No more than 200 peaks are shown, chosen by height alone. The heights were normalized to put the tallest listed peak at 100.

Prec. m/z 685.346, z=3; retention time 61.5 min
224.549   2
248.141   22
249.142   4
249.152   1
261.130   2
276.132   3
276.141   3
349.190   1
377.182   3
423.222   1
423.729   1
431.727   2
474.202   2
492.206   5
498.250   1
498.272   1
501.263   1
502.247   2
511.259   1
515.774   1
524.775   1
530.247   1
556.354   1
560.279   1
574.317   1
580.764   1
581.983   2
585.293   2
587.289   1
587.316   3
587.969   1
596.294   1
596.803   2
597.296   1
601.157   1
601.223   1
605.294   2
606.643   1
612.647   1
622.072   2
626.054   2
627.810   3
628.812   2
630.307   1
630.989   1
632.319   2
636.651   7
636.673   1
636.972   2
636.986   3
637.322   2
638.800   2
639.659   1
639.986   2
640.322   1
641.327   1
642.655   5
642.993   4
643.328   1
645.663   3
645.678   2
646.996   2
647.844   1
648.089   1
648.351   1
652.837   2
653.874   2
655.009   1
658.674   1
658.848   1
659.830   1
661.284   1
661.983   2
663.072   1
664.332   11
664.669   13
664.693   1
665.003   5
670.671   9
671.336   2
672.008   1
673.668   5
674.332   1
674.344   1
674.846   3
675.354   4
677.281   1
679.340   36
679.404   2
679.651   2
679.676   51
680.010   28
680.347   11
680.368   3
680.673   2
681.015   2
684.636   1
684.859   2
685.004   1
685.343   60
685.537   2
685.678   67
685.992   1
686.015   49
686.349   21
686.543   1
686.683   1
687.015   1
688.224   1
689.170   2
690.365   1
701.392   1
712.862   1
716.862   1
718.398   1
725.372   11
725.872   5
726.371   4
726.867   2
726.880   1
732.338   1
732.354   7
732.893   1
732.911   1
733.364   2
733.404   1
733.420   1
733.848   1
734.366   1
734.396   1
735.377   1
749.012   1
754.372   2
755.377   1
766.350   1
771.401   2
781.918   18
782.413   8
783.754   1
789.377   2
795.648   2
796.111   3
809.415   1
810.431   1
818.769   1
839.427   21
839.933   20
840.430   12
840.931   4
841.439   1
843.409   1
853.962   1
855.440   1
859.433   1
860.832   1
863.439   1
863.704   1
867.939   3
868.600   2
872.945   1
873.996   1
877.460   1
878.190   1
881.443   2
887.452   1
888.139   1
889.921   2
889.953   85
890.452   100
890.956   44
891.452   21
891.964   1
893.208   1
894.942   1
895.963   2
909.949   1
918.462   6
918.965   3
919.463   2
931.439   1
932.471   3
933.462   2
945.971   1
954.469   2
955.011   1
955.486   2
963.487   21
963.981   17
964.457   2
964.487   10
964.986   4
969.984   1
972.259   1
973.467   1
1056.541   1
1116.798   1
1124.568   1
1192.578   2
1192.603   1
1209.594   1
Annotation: 248.14 (a2), 249.14 (a2 iso1), 276.13 (b2), 349.19 (a3), 377.18 (b3), 423.22 (y7++), 431.73 (b7++), 474.20 (b4-H2O), 492.21 (b4), 498.25 (y4), 511.26 (internal YSLF), 585.29 (y5), 587.29 (b5-H2O), 596.29 (b10-H2O++), 596.80 (y10++), 605.29 (b5), 652.84 (b11-H2O++), 674.85 (y11++), 679.34 (prec-H2O+++), 679.68 (prec-NH3+++), 680.01 (prec-NH3+++ iso1), 680.35 (prec-NH3+++ iso2), 685.34 (prec+++), 685.68 (prec+++ iso1), 686.02 (prec+++ iso2), 686.35 (prec+++ iso3), 716.86 (y12-NH3++), 725.37 (y12++), 725.87 (y12++ iso1), 726.37 (y12++ iso2), 726.87 (y12++ iso3), 726.88 (y12++ iso3), 732.35 (y6), 733.36 (y6 iso1), 735.38 (b12++), 781.92 (y13++), 782.41 (y13++ iso1), 839.43 (y14++), 839.93 (y14++ iso1), 840.43 (y14++ iso2), 840.93 (y14++ iso3), 881.44 (y15-NH3++), 889.95 (y15++), 890.45 (y15++ iso1), 890.96 (y15++ iso2), 891.45 (y15++ iso3), 894.94 (b15-H2O++), 932.47 (y8), 954.47 (b16++), 963.49 (y16++), 963.98 (y16++ iso1), 964.49 (y16++ iso2), 964.99 (y16++ iso3), 1192.58 (y10), 1209.59 (b10)
Sequence: [Carbamidomethyl]-AFTDLTRPYSLFSYSTK - very likely, 85% / another sequence or form - long shot, 15%
PTMs: carbamidomethylation on the N-terminus | Chemical formula: C95H140N22O29 | Theoretical neutral mass: 2053.0157 Da | Share of listed intensity explained: 75% | Backbone bonds with an ion: 13 of 16 | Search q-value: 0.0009 | Source protein: Mucosal pentraxin (MPTX, Q3T166) | Protein's organism: Bos taurus

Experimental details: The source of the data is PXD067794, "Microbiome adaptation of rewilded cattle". Taxonomy: Bos taurus. Recorded for this sample: material: feces; setting: rewilded free-ranging herd, forest and coastal foraging; extract: microbial cell protein, in-gel tryptic digest. Digestion of the proteins employed trypsin. Spectra from timsTOF Pro.